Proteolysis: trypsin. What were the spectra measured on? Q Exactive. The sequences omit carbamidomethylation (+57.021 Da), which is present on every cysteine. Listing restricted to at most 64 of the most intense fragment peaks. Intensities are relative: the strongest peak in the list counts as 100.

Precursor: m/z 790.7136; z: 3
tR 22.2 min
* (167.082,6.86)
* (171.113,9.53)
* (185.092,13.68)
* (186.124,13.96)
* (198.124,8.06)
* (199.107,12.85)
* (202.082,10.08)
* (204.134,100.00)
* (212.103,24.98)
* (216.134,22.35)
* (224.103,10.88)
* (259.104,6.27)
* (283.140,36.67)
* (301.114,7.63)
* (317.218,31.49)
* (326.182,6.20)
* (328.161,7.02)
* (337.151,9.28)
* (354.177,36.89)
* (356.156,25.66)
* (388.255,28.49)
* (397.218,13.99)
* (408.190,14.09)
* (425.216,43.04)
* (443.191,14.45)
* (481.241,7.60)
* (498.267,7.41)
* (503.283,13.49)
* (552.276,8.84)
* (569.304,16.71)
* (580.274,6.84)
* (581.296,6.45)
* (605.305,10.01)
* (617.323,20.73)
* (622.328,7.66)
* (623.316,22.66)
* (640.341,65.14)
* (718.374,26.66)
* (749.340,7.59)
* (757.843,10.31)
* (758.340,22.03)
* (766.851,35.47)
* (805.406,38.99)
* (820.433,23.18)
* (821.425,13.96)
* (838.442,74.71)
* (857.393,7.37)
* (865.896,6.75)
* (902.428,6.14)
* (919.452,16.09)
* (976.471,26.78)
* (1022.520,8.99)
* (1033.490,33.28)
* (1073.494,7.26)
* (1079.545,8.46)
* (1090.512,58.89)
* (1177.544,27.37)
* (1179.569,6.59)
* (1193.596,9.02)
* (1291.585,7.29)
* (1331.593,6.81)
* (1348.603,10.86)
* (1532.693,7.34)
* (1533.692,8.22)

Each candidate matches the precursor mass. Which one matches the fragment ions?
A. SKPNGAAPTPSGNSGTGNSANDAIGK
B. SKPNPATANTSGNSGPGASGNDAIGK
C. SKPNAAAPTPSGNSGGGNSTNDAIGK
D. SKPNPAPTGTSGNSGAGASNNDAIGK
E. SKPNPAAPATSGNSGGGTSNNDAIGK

Candidate C. Count the b and y ions that match: 7 for A, 6 for B, 25 for C, 8 for D and 16 for E.

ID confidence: almost certain
Assigned peaks:
y2	204.134
b9	838.442
b7	640.341
y12	1090.512
internal PNAAA	425.216
y8	805.406
internal PNAA	354.177
internal PNA	283.140
y17(2+)	766.851
y11	1033.490
y3	317.218
y4	388.255
y13	1177.544
y10	976.471
y7	718.374
internal PSGN	356.156
internal PN	212.103
b9-18	820.433
b7-17	623.316
b2	216.134
y17-17(2+)	758.340
y6	617.323
b6	569.304
y9	919.452
internal PSGNS	443.191
y2-18	186.124
internal PS	185.092
y5	503.283
b2-17	199.107
y15	1348.603
y17-18(2+)	757.843
internal NS	202.082
internal IG	171.113
b13	1193.596
b11	1022.520
b6-17	552.276
b12	1079.545
y17 M+1	1533.692
b2-18	198.124
b7-18	622.328
internal NDA	301.114
b5-17	481.241
b5	498.267
y19-17(2+)	857.393
y17	1532.693
y14	1291.585
y12-17	1073.494
internal NAAA	328.161
internal PS-18	167.082
y13-18(2+)	580.274
y15-17	1331.593
y19(2+)	865.896
internal SGN	259.104
y9-17	902.428